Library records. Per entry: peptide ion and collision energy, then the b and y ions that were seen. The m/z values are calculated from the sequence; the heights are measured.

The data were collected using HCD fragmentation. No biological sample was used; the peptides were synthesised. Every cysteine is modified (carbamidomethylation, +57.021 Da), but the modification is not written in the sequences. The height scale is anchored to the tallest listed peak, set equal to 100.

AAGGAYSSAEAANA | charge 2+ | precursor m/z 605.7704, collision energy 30
143.08	43	b2
200.10	10	b3
204.10	100	y2
257.12	48	b4
275.14	15	y3
328.16	36	b5
346.17	13	y4
491.22	30	b6
578.26	7	b7
736.33	20	b9
865.37	77	b10
936.41	49	b11
1007.44	18	b12

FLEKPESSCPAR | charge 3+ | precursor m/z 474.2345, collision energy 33
172.11	6	y3(2+)
175.12	18	y1
246.16	5	y2
252.12	3	y4(2+)
261.16	16	b2
343.21	65	y3
390.20	4	b3
452.20	53	y8(2+)
503.24	19	y4
516.25	27	y9(2+)
580.77	7	y10(2+)
590.27	15	y5
637.31	10	y11(2+)
677.30	27	y6
744.39	2	b6
806.35	12	y7
831.42	1	b7
903.40	100	y8
918.46	2	b8
1031.49	2	y9

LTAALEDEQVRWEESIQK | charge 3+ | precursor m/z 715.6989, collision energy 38
147.11	64	y1
215.14	100	b2
275.17	64	y2
286.18	17	b3
357.21	32	b4
388.26	21	y3
475.29	28	y4
587.81	4	y9(2+)
604.33	15	y5
651.84	4	y10(2+)
716.36	49	y11(2+)
733.37	4	y6
773.88	23	y12(2+)
838.40	28	y13(2+)
894.94	26	y14(2+)
919.45	6	y7
930.46	23	y15(2+)
965.98	13	y16(2+)
1016.50	11	y17(2+)
1075.55	15	y8
1174.62	13	y9
1302.68	4	y10
1546.75	9	y12

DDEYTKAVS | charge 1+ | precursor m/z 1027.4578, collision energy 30
231.06	23	b2
360.10	92	b3
404.25	33	y4
505.30	19	y5
523.17	34	b4
624.21	40	b5
668.36	5	y6
752.31	14	b6
797.40	3	y7
823.35	100	b7
922.42	46	b8

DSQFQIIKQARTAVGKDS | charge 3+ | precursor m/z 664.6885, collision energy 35
106.05	26	y1
203.07	100	b2
221.08	70	y2
331.12	73	b3
349.17	21	y3
406.19	39	y4
417.23	1	y8(2+)
452.75	5	y9(2+)
478.19	37	b4
505.26	11	y5
516.78	10	y10(2+)
580.31	2	b10(2+)
580.82	39	y11(2+)
606.25	13	b5
637.36	39	y12(2+)
658.36	3	b11(2+)
677.35	4	y7
693.91	33	y13(2+)
708.88	2	b12(2+)
719.34	8	b6
744.40	7	b13(2+)
757.94	34	y14(2+)
793.94	7	b14(2+)
822.45	12	b15(2+)
831.47	49	y15(2+)
833.45	5	y8
886.49	16	b16(2+)
895.50	6	y16(2+)
904.48	11	y9
1032.54	16	y10
1160.64	12	y11
1273.72	2	y12

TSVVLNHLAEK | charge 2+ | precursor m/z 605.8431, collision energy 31
147.11	18	y1
189.09	48	b2
276.16	10	y2
288.16	48	b3
347.19	21	y3
356.19	2	y6(2+)
387.22	20	b4
412.73	13	y7(2+)
460.28	19	y4
462.27	35	y8(2+)
500.31	2	b5
511.80	38	y9(2+)
555.32	21	y10(2+)
597.34	32	y5
711.38	54	y6
751.41	6	b7
824.46	100	y7
864.49	5	b8
923.53	87	y8
935.53	6	b9
1022.60	26	y9
1064.57	6	b10
1109.63	5	y10

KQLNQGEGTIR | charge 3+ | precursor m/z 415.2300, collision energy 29
175.12	21	y1
195.13	2	y3(2+)
242.65	8	b4(2+)
257.16	5	b2
288.20	15	y2
306.68	5	b5(2+)
335.19	2	b6(2+)
370.24	14	b3
389.25	10	y3
446.27	100	y4
484.29	11	b4
575.31	31	y5
612.35	2	b5
632.34	41	y6
669.37	6	b6
760.39	2	y7